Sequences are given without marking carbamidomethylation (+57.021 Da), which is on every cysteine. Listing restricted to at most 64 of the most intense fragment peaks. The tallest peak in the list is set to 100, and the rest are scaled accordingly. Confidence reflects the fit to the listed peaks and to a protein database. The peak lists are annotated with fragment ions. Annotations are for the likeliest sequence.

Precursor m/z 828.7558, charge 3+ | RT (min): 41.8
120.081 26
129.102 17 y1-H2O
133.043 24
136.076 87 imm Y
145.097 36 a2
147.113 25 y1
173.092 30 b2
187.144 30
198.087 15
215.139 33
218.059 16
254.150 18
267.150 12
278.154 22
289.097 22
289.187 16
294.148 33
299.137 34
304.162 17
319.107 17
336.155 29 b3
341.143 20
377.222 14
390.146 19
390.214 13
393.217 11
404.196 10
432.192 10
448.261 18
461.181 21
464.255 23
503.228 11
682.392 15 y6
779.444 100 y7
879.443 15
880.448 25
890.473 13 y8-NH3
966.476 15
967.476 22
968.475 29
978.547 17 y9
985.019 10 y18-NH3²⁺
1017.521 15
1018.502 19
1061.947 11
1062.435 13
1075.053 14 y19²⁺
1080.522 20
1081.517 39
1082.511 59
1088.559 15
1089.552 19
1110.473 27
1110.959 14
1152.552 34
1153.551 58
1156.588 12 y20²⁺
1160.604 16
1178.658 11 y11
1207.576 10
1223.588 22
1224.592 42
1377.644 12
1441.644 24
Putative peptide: TAYYQDADHKLSLAQPPSLHTK
Estimated confidence: good, 90%
PTMs: none
Elemental formula: C111H170N30O35
Monoisotopic mass: 2483.2445 Da
Explained intensity: 28%
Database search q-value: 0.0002
Observed mass: 2483.246 Da
Order taken from the database: T1-A2, Y4-L11, S12-L13, A14-Q15, P17-T21
Likely interfering peptide: ITGCAANSGMNIAVM[Oxidation]K (2+), giving 215.139 -> b2, 294.148 -> y2, 393.217 -> y3, 432.192 -> b4, 464.255 -> y4, 503.228 -> b5, 879.443 -> y8, 966.476 -> y9, 1080.522 -> y10

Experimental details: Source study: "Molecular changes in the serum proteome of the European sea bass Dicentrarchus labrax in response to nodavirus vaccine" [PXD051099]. The specimen is from Dicentrarchus labrax. Sample details: material: blood serum. Digestion protease: trypsin. Which instrument? Orbitrap Exploris 480.